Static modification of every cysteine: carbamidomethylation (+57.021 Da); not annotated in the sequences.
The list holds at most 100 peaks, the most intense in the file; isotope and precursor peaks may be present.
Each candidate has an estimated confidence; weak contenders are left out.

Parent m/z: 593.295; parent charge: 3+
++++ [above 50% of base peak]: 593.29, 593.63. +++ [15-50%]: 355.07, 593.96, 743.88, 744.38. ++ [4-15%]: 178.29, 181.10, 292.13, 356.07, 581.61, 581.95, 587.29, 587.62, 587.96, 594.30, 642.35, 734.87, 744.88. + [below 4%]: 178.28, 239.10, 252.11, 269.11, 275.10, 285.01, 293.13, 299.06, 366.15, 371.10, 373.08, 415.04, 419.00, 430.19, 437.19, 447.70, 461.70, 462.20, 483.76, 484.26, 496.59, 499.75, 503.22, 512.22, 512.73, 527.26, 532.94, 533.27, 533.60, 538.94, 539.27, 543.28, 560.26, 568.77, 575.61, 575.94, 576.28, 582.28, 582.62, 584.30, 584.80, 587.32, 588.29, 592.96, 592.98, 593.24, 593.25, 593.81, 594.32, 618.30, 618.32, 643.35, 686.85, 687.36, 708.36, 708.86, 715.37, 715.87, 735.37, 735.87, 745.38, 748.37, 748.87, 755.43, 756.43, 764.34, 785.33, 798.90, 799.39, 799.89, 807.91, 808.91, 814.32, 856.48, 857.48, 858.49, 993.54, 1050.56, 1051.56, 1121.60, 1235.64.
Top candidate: YQGGHNAGHTLVIN[Ammonia-loss]GEK - 70%
Ions assigned: 252.11 int(HN), 275.10 b2-NH3, 292.13 b2, 293.13 b2+i, 366.15 int(GGHN), 430.19 y4, 461.70 b9(2+), 462.20 b9(2+)+i, 503.22 b10-H2O(2+), 512.22 b10(2+), 512.73 b10(2+)+i, 538.94 y16(3+), 539.27 y16(3+)+i, 543.28 y5, 568.77 b11(2+), 587.29 prec-H2O(3+), 587.62 prec-H2O(3+)+i, 587.96 prec-H2O(3+)+2i, 588.29 prec-H2O(3+)+3i, 593.29 prec(3+), 593.63 prec(3+)+i, 593.96 prec(3+)+2i, 594.30 prec(3+)+3i, 618.30 b12(2+), 618.32 y12(2+), 642.35 y6, 643.35 y6+i, 686.85 y13(2+), 687.36 y13(2+)+i, 715.37 y14(2+), 715.87 y14(2+)+i, 734.87 y15-H2O(2+), 735.37 y15-H2O(2+)+i, 735.87 y15-H2O(2+)+2i, 743.88 y15(2+), 744.38 y15(2+)+i, 744.88 y15(2+)+2i, 745.38 y15(2+)+3i, 755.43 y7, 756.43 y7+i, 785.33 b8, 798.90 y16-H2O(2+), 799.39 y16-NH3(2+), 799.89 y16-NH3(2+)+i, 807.91 y16(2+), 856.48 y8, 857.48 y8+i, 858.49 y8+2i, 993.54 y9, 1050.56 y10, 1051.56 y10+i, 1121.60 y11, 1235.64 y12

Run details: The specimen is from Escherichia coli. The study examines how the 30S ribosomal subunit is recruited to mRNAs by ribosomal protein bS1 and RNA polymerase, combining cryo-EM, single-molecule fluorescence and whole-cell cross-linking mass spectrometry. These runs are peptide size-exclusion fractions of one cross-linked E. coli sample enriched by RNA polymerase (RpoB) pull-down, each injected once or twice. The sample: fraction: peptide SEC fraction 11. enzyme=trypsin. How were the spectra acquired? On Orbitrap Fusion Lumos, using HCD.